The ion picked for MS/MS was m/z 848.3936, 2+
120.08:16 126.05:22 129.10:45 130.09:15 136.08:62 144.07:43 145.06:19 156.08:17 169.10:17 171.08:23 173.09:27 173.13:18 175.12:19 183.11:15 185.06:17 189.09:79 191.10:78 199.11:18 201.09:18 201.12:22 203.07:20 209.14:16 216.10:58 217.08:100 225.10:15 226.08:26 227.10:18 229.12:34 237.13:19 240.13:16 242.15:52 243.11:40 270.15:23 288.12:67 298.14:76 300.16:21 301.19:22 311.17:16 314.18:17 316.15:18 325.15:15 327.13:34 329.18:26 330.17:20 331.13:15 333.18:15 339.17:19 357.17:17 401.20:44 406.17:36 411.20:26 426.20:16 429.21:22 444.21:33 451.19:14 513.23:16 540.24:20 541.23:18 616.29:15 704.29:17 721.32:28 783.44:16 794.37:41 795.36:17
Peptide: DSLQNYQGGVSGAIDTA (confidence 80%)
Annotated peaks: 136.08 immonium Y; 173.09 y2-H2O; 185.06 b2-H2O; 191.10 y2; 203.07 b2; 216.10 int. SGA; 242.15 int. GAI; 243.11 int. QGG; 288.12 y3-H2O; 298.14 b3-H2O; 300.16 int. AID; 311.17 int. SLQ-H2O; 316.15 b3; 329.18 int. SLQ; 330.17 int. IDT; 357.17 int. GAID; 401.20 y4-H2O; 406.17 int. QNY; 426.20 b4-H2O; 444.21 b4; 540.24 b5-H2O; 616.29 y7-H2O; 704.29 b6-NH3; 721.32 b6

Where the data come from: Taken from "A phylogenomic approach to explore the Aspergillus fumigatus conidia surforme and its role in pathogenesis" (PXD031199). Conditions of this sample: material: conidial surface peptides (trypsin shaving); medium: potato dextrose agar. Digestion: trypsin. Data were collected on Q Exactive HF.